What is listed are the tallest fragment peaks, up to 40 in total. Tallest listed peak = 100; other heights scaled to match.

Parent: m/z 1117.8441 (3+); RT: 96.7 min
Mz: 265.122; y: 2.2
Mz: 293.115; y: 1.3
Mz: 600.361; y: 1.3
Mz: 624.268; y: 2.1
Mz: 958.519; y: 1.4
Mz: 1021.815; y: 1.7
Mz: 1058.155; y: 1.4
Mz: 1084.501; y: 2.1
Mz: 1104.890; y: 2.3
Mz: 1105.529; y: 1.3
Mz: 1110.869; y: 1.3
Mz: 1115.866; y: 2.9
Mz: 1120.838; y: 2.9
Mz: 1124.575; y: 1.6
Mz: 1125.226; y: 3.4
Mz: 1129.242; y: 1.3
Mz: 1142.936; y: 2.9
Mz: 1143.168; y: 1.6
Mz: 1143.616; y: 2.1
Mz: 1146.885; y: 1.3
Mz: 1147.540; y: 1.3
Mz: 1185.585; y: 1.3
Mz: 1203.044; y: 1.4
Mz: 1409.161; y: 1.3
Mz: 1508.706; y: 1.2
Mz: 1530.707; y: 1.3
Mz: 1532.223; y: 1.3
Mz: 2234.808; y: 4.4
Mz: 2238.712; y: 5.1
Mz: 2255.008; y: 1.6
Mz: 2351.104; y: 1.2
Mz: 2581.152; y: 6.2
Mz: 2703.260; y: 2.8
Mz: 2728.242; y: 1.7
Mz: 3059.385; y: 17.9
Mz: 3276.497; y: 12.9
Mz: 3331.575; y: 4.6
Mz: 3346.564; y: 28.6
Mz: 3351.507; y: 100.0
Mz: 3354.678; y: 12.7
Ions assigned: 2581.15 y23 | 2728.24 y24 +F | 3059.39 y27 +PFS | 293.12 b2 +YE | 624.27 b5 +PFS | 265.12 a2 | 3351.51 precursor
Best hit: YEPFSFADDIGSNNC(pam)GYYDLQAVLTHQGR
How sure: 0.60
Alternative assignments: none close
Observed mass: 3350.510 Da

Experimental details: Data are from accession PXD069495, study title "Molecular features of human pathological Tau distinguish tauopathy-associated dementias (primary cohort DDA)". organism=Homo sapiens. The sample: material: cerebral cortex; clinical group: chronic traumatic encephalopathy; extract: sarkosyl-insoluble fraction. Digestion enzyme: trypsin. Tandem mass spectra were obtained on timsTOF Pro.